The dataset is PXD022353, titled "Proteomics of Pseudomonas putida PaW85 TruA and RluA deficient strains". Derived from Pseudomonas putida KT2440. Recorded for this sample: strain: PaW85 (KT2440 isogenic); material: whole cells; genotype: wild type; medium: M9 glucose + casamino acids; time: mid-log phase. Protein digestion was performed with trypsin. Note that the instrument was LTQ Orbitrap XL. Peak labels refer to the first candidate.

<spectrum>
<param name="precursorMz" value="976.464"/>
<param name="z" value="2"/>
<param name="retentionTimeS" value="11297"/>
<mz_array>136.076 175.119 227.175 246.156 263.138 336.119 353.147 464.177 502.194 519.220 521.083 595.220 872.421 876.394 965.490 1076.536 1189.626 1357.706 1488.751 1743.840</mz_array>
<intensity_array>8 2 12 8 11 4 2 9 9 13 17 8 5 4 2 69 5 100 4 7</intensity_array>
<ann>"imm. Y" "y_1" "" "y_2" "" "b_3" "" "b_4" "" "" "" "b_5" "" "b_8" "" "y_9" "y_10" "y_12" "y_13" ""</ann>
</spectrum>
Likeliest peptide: YGDQMPALPVLQYDDAR
P(correct): 90%
Calculated monoisotopic mass: 1950.9146 Da; Bonds covered: 7 of 16; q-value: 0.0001; Protein's organism: Pseudomonas putida; Residues whose order the peaks leave open: Y1-D3, P6-A7, P9-D15